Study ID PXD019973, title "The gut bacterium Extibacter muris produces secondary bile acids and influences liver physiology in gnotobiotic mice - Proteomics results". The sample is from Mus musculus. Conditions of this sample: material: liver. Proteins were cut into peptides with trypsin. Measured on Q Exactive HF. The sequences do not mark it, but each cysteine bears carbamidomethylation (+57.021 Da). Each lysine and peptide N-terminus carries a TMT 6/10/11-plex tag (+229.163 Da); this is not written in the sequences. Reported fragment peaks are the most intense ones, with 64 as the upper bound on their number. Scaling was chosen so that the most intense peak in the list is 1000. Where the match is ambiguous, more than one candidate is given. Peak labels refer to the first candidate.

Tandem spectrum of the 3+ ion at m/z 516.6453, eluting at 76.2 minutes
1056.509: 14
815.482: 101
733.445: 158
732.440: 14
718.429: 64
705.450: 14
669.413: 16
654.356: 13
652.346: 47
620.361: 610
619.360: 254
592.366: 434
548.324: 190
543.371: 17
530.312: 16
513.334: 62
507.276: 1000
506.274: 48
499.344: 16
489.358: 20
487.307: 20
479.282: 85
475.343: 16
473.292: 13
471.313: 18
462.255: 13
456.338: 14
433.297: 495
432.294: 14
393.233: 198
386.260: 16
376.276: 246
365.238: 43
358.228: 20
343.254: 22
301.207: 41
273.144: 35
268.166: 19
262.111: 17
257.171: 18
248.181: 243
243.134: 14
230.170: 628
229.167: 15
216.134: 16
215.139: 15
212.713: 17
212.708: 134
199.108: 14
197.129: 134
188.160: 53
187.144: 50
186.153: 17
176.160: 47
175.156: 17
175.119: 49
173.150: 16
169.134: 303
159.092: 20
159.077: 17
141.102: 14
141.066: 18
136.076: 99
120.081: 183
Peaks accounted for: 136.076 is imm(Y) | 169.134 is int PV-CO | 197.129 is int PV | 230.170 is whole tag | 268.166 is int PVA | 365.238 is a1 | 376.276 is y1 | 393.233 is b1 | 433.297 is y2 | 479.282 is a2 | 507.276 is b2 | 530.312 is y3-H2O | 548.324 is y3 | 592.366 is a3 | 619.360 is y4 | 620.361 is b3 | 705.450 is a4 | 718.429 is y5 | 733.445 is b4 | 815.482 is y6
Hits: {"YNILPVADGK": 0.99}
Molecular formula: C66[13C]8H120N14[15N]2O19
Mass error: +1.0 ppm
Intensity explained: 77%
Bond coverage: 9 of 9
Protein match: Pregnancy zone protein (Pzp, Q61838)
Location: 1348-1357
Residues the ladder does not order: none